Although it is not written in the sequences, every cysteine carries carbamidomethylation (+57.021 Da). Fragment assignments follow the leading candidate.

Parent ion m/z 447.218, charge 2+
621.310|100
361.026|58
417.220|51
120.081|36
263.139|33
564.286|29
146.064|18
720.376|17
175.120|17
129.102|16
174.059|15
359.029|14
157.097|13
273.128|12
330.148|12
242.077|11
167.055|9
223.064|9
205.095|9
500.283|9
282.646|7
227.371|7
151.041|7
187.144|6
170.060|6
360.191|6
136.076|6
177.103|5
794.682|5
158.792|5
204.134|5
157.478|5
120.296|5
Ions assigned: y1 175.12, y4 417.22, y5 564.29, y5^2+ 282.65, y6 621.31, y7 720.38, b1 174.06, b2 273.13, b3 330.15, a1 146.06, internal-VG-28 129.10, internal-VG 157.10, internal-GF-28 177.10, internal-GF 205.10, immonium F 120.08
Top candidate: [Acetyl]-MVGFGANR [secure]
Molecular formula: C38H60N12O11S
Monoisotopic mass: 892.4225 Da
Explained intensity: 63%
Backbone bonds with an ion: 5 of 7
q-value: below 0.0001
Source protein: Protein GOLM2 (GOLM2, Q6P4E1)
Location: 1-8
Measured neutral mass: 892.421 Da
Residues whose order the peaks leave open: G5-N7

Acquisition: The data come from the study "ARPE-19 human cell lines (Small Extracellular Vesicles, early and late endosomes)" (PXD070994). Species sampled: Homo sapiens. Recorded for this sample: strain: ARPE-19; material: late endosomes; genotype: wild type. Proteins were proteolysed with trypsin. Data were collected on Q Exactive HF.